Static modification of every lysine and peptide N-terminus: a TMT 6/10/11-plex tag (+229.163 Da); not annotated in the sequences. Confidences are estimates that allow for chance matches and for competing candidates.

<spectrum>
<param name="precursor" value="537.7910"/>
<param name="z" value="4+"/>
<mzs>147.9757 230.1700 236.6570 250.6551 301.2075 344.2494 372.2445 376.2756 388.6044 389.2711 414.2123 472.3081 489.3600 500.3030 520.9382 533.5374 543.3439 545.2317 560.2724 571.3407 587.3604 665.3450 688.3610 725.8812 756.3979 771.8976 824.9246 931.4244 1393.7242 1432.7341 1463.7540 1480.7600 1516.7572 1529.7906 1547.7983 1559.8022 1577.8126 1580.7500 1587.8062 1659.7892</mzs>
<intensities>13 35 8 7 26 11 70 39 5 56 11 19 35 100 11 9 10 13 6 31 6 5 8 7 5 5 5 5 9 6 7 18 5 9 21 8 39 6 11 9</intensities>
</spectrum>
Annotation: 230.1700 = whole tag; 301.2075 = b1; 344.2494 = a2; 372.2445 = b2; 376.2756 = y1; 472.3081 = a3; 489.3600 = y2; 500.3030 = b3; 533.5374 = p-NH3 4+; 543.3439 = a4; 571.3407 = b4; 688.3610 = y9-H2O 2+; 824.9246 = y12 2+; 1393.7242 = y9; 1480.7600 = y10; 1559.8022 = y11-H2O; 1577.8126 = y11; 1659.7892 = b13
Suggested sequence: AAQAPSSFQLLYDLK and a calcium ion in place of two protons (+37.947 Da), position not fixed by the fragments (0.90)
Source protein: C-1-tetrahydrofolate synthase, cytoplasmic (MTHFD1, A0A8C0QKM5)
Protein positions: 875-889
Precursor neutral mass: 2147.135 Da

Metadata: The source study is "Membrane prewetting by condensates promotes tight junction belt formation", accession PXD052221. Sample from Canis lupus familiaris. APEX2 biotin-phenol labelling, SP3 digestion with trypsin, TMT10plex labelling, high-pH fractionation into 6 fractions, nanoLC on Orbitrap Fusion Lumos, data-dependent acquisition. Experimental condition: strain: MDCK-II. Peptides were generated by digestion with trypsin. The experiment used Orbitrap Fusion Lumos as its mass spectrometer.